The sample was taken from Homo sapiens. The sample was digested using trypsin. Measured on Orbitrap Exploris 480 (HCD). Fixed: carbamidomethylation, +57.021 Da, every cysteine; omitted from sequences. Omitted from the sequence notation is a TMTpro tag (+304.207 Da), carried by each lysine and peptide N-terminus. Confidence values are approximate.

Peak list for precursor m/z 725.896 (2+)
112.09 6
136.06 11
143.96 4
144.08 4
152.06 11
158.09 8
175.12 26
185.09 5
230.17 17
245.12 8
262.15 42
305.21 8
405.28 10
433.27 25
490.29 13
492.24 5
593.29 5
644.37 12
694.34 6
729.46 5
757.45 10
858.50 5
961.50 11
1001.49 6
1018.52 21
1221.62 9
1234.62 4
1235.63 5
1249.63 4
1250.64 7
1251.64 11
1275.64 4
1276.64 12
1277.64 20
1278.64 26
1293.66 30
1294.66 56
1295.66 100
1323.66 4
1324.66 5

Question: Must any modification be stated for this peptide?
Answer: Nope.

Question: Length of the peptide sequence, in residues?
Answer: Residue count: 11.

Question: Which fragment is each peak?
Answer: 175.12 (y(1)); 262.15 (y(2)); 492.24 (y(4)); 593.29 (y(5)); 694.34 (y(6)); 961.50 (y(9)); 1018.52 (y(10)); 433.27 (b(1)); 490.29 (b(2)); 644.37 (b(4)); 757.45 (b(5)); 858.50 (b(6)); 158.09 (y(1)-17); 245.12 (y(2)-17); 1001.49 (y(10)-17); 405.28 (a(1)); 729.46 (a(5)); 112.09 (R-17 immonium); 305.21 (intact tag)

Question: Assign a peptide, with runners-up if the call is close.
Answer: QGPGLTTTESR, 99%